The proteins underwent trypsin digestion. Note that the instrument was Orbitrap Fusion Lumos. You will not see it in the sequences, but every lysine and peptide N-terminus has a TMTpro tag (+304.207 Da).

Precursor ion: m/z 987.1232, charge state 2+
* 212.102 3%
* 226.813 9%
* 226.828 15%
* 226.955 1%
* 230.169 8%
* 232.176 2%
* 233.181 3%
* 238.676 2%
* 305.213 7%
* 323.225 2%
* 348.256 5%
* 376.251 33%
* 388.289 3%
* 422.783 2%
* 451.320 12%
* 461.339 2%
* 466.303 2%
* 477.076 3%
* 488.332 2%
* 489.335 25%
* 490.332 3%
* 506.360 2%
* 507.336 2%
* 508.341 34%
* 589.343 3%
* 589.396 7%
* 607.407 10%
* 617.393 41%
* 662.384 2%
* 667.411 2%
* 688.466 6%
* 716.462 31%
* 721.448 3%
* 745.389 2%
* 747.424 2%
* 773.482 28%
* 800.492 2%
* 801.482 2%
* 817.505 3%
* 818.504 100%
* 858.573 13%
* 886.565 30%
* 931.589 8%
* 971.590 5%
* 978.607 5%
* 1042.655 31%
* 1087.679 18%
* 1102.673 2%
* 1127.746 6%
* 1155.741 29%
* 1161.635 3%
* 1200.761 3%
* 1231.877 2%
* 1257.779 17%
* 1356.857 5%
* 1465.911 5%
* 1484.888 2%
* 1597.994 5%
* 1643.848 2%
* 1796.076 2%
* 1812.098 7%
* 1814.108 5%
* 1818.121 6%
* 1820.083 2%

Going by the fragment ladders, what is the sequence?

The neutral mass calculated from the precursor m/z 987.1232 and charge 2+ is 1972.232 Da.

y ladder from the C-terminus, baseline water + proton = 19.018:
y1 451.320: +432.302 = K(+304.21)
y2 508.341: +57.021 = G
y3 607.407: +99.066 = V
y4 721.448: +114.041 = N
y5 818.504: +97.056 = P
y6 931.589: +113.085 = L/I
y 1087.679: +156.090 = a mass that would fit R, or G + V
y 1200.761: +113.082 = L/I
y 1257.779: +57.018 = G
y 1356.857: +99.078 = V
y 1597.994: +241.137 = a mass that would fit L/I + Q
Taking the last y ion from MH+ leaves 375.25 = A with the terminal +304.21

The b-ion series, read from the N-terminus, with a start of 1.007 (one proton):
b1 376.251: +375.244 = A with the terminal +304.21
b2 489.335: +113.084 = L/I
b3 617.393: +128.058 = Q
b4 716.462: +99.069 = V
b5 773.482: +57.020 = G
b6 886.565: +113.083 = L/I
b 1042.655: +156.090 = a mass that would fit R, or G + V
b 1155.741: +113.086 = L/I
b 1465.911: +310.170 = unidentified residues
Between the last b ion and the whole peptide (MH+ - H2O): 489.32 = a mass that would fit G + K(+304.21)

What the steps support is ALQVGL[156.090 Da]LPNVGK; they leave the rest open. Leu and Ile weigh the same, so both are written L.

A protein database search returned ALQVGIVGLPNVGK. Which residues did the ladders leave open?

156.090 Da is VG, whose residues add up to 156.090.
The peptide's calculated mass is 1972.233 Da.

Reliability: high, 99%
Fragment annotation: internal PN 212.102 | tag ion 305.213 | a1 348.256 | b1 376.251 | y1 451.320 | a2 461.339 | b2 489.335 | y2-H2O 490.332 | y2 508.341 | a3 589.396 | y3 607.407 | b3 617.393 | a4 688.466 | b4 716.462 | y4 721.448 | b5 773.482 | y5-NH3 801.482 | y5 818.504 | a6 858.573 | b6 886.565 | y6 931.589 | y7-NH3 971.590 | precursor-NH3++ 978.607 | b8 1042.655 | y8 1087.679 | a9 1127.746 | b9 1155.741 | y9 1200.761 | y10 1257.779 | y11 1356.857 | b12 1465.911 | y13 1597.994